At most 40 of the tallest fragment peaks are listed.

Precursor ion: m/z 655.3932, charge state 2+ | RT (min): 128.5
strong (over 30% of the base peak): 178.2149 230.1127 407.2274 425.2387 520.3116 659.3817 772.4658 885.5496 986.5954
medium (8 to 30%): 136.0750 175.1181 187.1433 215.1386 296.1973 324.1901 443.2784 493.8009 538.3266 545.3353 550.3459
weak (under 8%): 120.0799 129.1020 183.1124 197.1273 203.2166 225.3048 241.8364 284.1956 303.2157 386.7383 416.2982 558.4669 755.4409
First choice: [Gln->pyro-Glu]-QVITLLNELKR
Assignment confidence: 99%
Chemical formula: C59H104N16O17; Cleavages seen: 9 of 10; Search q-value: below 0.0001; From protein: 3-ketoacyl-CoA thiolase, peroxisomal (ACAA1, P09110); Neutral mass: 1308.772 Da; Order not shown by the fragments: Q1-V2
Ion assignments: y1 (175.1181) | a2 (183.1124) | int. IT-CO (187.1433) | int. IT-H2O (197.1273) | int. IT (215.1386) | a3 (296.1973) | y2 (303.2157) | b3 (324.1901) | y6(2+) (386.7383) | b4-H2O (407.2274) | y3 (416.2982) | b4 (425.2387) | y7(2+) (443.2784) | y8(2+) (493.8009) | b5-H2O (520.3116) | b5 (538.3266) | y4 (545.3353) | y9(2+) (550.3459) | y5 (659.3817) | y6-NH3 (755.4409) | y6 (772.4658) | y7 (885.5496) | y8 (986.5954)

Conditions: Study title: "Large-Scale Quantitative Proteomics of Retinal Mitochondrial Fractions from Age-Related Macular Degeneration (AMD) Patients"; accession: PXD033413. Species: Homo sapiens. Digestion enzyme: trypsin. Source instrument: Orbitrap Fusion Lumos.